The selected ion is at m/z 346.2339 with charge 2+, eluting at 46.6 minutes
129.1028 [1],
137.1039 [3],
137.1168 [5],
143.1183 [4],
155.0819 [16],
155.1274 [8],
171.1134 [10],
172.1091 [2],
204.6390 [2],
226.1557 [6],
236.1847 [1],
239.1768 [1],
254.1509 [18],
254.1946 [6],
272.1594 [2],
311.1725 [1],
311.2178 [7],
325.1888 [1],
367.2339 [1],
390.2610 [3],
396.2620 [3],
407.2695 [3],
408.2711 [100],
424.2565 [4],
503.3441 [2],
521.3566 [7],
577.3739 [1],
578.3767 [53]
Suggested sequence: IGIPGVK[+8.0142]
Probability correct: 99%
Chemical formula: C26[13C]6H58N6[15N]2O8
Theoretical neutral mass: 690.4520 Da
Precursor error: +1.9 ppm
Share of listed intensity explained: 89%
Peak annotations:
m/z 408.27: y4
m/z 578.38: y6
m/z 254.15: int(PGV)
m/z 155.08: int(PG)
m/z 171.11: b2
m/z 155.13: y1
m/z 521.36: y5
m/z 311.22: y3
m/z 254.19: y2
m/z 137.12: y1-H2O
m/z 143.12: a2
m/z 390.26: y4-H2O
m/z 204.64: y4++
m/z 325.19: int(GIPG)
m/z 236.18: y2-H2O
m/z 367.23: int(IPGV)

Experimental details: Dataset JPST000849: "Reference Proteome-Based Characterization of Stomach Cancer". The sample was taken from Homo sapiens. Recorded for this sample: strain: MKN-74; material: cells; health: stomach cancer; fraction: fraction 7. Digestion protease: trypsin. Run on Q Exactive, fragmented with HCD.